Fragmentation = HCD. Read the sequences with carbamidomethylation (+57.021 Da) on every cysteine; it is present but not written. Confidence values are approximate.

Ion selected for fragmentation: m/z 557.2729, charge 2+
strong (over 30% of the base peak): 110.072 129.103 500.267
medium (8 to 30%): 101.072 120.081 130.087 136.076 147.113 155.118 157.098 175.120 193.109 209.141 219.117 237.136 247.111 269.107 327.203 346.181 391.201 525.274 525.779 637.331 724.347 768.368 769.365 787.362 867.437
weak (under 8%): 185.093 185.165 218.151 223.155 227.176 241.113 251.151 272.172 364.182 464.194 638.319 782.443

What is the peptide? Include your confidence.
{"M(+15.99)VVMHPMPR": "99%"}

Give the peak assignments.
110.072 → imm(H)
175.120 → y1
219.117 → a2
247.111 → b2
272.172 → y2
346.181 → b3
500.267 → y4
525.274 → precursor-CH4SO++
637.331 → y5
768.368 → y6
867.437 → y7

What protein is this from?
Multifunctional protein CAD (CAD, P27708), residues 2179 to 2187.

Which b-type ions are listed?
b2 and b3.

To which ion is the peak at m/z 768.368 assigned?
The ion at m/z 768.368 is y6, corresponding to the last 6 residues (MHPMPR), charge 1+.

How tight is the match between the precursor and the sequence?
Calculated m/z 557.2719 implies an error of +1.7 ppm.